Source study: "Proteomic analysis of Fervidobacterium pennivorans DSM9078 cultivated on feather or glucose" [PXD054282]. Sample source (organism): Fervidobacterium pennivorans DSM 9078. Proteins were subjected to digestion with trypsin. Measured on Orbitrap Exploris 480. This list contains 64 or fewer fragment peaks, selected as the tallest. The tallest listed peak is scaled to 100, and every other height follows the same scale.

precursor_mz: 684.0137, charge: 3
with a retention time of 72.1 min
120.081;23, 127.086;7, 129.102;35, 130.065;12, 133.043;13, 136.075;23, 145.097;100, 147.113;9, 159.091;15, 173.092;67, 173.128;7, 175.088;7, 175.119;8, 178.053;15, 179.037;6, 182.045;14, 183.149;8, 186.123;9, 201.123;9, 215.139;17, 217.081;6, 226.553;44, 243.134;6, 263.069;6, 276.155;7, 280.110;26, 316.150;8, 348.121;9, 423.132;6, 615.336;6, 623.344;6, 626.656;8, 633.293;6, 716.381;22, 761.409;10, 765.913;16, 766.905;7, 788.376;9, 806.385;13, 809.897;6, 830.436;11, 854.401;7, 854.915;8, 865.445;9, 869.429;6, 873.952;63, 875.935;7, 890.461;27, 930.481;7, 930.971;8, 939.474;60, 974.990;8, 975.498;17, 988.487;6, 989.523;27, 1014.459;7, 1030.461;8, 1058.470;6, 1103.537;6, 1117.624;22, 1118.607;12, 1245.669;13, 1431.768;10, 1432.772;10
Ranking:
1) TAMSEVWQKVESIREEK, 0.99
Elemental formula: C88H144N24O30S
Monoisotopic mass: 2049.0201 Da
Precursor error: -0.4 ppm
Matched intensity: 62%
Species: Fervidobacterium pennivorans
Precursor neutral mass: 2049.019 Da
Order taken from the database: S12-E15
Explained peaks: a2 = 145.097 | b2 = 173.092 | y14^2+ = 873.952 | y15^2+ = 939.474 | y1-H2O = 129.102 | y7 = 890.461 | y8 = 989.523 | y9 = 1117.624 | y11^2+ = 716.381 | y16^2+ iso1 = 975.498 | y12^2+ = 765.913 | immonium W = 159.091 | y10 = 1245.669 | y13^2+ = 830.436 | y6 = 761.409 | y11 iso1 = 1432.772 | y11 = 1431.768 | internal-MSE = 348.121 | internal-SI = 201.123 | y1 = 147.113 | y14-NH3^2+ = 865.445 | internal-SEV = 316.150 | y15-NH3^2+ = 930.971 | y16^2+ = 974.990 | y2 = 276.155 | y15-H2O^2+ = 930.481 | internal-SI-CO = 173.128 | internal-SE = 217.081 | y10^2+ = 623.344